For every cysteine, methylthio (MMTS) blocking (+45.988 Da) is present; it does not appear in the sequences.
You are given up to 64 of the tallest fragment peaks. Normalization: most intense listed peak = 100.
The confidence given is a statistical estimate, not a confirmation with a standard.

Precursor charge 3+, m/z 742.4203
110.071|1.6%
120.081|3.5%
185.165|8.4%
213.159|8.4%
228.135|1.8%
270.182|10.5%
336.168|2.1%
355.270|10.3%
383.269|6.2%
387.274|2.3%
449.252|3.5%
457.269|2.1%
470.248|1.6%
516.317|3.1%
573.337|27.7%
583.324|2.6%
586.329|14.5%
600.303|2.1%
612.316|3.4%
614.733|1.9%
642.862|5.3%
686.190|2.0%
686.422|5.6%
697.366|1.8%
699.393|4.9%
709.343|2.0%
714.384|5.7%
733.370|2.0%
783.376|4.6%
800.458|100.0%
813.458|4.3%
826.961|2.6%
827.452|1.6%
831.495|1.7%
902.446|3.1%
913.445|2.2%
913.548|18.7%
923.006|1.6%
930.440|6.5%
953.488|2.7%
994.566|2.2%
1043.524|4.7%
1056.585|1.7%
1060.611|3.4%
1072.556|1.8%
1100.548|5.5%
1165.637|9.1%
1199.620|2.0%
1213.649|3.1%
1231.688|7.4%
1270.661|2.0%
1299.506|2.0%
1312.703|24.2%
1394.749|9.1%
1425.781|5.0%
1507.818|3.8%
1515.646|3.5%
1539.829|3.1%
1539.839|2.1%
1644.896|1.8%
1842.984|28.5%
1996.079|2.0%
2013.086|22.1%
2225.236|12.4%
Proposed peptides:
1. LVGIPTHLYGNFLGGIGEIVR - 99%
Modified residues: none; Chemical formula: C104H165N27O27; Calculated monoisotopic mass: 2224.2368 Da; Intensity explained: 80%; Backbone bonds with an ion: 15 of 20; Protein match: Uncharacterized protein (Tb09.211.4520, Q38D56); Species: Trypanosoma brucei; Measured neutral mass: 2224.239 Da; Order not fixed by the main ion series: P5-T6, G10-N11, I19-R21
Marked peaks: 387.274 y3 +IVR, 516.317 y4 +E, 573.337 y5 +G, 686.422 y6 +I, 800.458 y8 +GG, 913.548 y9 +L, 457.269 y9^2+, 1060.611 y10 +F, 1231.688 y12 +GN, 1394.749 y13 +Y, 1507.818 y14 +L, 1644.896 y15 +H, 1842.984 y17 +PT, 2013.086 y19 +GI, 1056.585 y20^2+ +V, 213.159 b2 +LV, 270.182 b3 +G, 383.269 b4 +I, 831.495 b8, 994.566 b9 +Y, 1165.637 b11 +GN, 583.324 b11^2+, 1312.703 b12 +F, 1425.781 b13 +L, 1539.829 b15 +GG, 826.961 b16^2+ +I, 1213.649 y12-H2O, 1996.079 y19-NH3, 185.165 a2, 355.270 a4, 2225.236 precursor, 228.135 internal-LGG, 336.168 internal-PTH, 449.252 internal-IPTH, 612.316 internal-PTHLY, 110.071 immonium H, 120.081 immonium F, 827.452 b16^2+ 13C

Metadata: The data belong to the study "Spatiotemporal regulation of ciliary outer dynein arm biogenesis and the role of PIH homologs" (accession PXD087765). Source organism: Trypanosoma brucei. The study examines how PIH proteins, acting as cytoplasmic assembly factors, contribute to outer dynein arm assembly in Trypanosoma brucei. Proximity labelling (BioID) of four PIH proteins was performed, and cytosolic outer dynein arm complexes were pulled down via YFP-tagged intermediate chain IC1 from wild-type and PIH1D1 RNAi-depleted cells (72 h induction) to identify interactors. The digestion used trypsin. The spectra were recorded on TripleTOF 5600.